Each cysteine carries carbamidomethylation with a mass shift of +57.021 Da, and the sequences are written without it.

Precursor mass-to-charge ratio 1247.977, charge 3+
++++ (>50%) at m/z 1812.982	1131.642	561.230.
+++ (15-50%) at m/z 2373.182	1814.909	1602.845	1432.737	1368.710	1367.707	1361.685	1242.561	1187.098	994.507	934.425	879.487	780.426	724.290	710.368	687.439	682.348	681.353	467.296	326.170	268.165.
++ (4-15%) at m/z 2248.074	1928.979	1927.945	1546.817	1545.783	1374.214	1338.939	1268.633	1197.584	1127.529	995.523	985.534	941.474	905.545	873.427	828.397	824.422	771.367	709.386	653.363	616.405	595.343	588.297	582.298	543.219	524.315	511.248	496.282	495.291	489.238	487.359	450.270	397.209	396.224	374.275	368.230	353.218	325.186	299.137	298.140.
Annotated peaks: 374.275 y3 +KVK; 487.359 y4 +L; 616.405 y5 +E; 687.439 y6 +A; 905.545 y8 +AF; 1131.642 y10 +PE; 1361.685 y12 +DD; 1432.737 y13 +A; 1602.845 y15 +GL; 1812.982 y17 +PL; 2373.182 y23; 1187.098 y23^2; 1268.633 y24^2 +Y; 495.291 b6; 681.353 b8 +GE; 780.426 b9 +V; 1814.909 b19; 467.296 a6; 653.363 a8; 268.165 int. GPL; 298.140 int. PEA; 299.137 int. PGGS; 325.186 int. GGPL; 326.170 int. DPL; 397.209 int. PLGE; 561.230 int. PGGSFD
Best match: VAGGPLGEVTDPLYPGGSFDPLGLADDPEAFAELKVK (confidence 90%)
Calculated mass: 3740.8825 Da
Matched intensity: 63%
Bonds covered: 16 of 36
Neutral mass: 3740.909 Da
Order not shown by the fragments: V1-L6, G7-E8, T10-L13, P15-F19, P21-L22, G23-L24, P28-E29, A30-F31, K35-K37

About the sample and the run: Digestion enzyme: trypsin. Instrument = Q Exactive HF; fragmentation = HCD.